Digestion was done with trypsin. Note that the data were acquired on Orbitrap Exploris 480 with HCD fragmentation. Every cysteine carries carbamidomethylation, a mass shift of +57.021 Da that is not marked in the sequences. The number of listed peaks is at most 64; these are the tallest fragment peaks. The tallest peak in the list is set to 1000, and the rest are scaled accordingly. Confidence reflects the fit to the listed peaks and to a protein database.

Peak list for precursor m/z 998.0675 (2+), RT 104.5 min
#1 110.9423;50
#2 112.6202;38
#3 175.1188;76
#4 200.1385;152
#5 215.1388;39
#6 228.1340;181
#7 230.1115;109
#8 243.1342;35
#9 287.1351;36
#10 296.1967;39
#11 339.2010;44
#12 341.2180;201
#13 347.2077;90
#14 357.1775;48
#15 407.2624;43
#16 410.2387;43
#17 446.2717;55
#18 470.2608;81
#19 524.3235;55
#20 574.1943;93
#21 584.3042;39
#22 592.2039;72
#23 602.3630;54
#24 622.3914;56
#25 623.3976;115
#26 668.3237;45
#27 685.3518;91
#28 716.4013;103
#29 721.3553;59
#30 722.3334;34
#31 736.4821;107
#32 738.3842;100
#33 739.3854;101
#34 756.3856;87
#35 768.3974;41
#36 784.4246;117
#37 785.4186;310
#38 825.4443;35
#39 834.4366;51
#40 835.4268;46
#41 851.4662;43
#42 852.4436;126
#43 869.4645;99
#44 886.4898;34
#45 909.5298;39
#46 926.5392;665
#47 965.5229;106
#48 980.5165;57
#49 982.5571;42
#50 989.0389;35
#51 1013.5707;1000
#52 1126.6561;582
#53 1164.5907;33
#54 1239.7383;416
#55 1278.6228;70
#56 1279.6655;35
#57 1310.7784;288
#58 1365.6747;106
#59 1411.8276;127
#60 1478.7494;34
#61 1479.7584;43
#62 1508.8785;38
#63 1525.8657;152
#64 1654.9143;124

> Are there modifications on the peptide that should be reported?
No, none to report.

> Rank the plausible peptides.
NLLENTALLSPINGVVTAR, 99%

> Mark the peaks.
y1+ at 175.1188, a2+ at 200.1385, internal LE-CO at 215.1388, b2+ at 228.1340, internal LE at 243.1342, internal NTA at 287.1351, b3+ at 341.2180, y3+ at 347.2077, internal LEN at 357.1775, y4+ at 446.2717, b4+ at 470.2608, b5+ at 584.3042, y6+ at 602.3630, b6-NH3+ at 668.3237, b6+ at 685.3518, y7+ at 716.4013, b7-H2O+ at 738.3842, b7+ at 756.3856, b8-H2O+ at 851.4662, b8-NH3+ at 852.4436, b8+ at 869.4645, y9+ at 926.5392, b9-NH3+ at 965.5229, b9+ at 982.5571, y10+ at 1013.5707, y11+ at 1126.6561, y12+ at 1239.7383, y13+ at 1310.7784, y14+ at 1411.8276, y15+ at 1525.8657, y16+ at 1654.9143

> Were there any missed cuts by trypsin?
None.

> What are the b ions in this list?
b2, b3, b4, b5, b6, b7, b8 and b9.

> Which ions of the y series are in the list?
y1, y3, y4, y6, y7, y9, y10, y11, y12, y13, y14, y15 and y16.

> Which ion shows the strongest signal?
Peak at m/z 1013.5707, assigned y10+: the last 10 residues (SPINGVVTAR), charge 1+.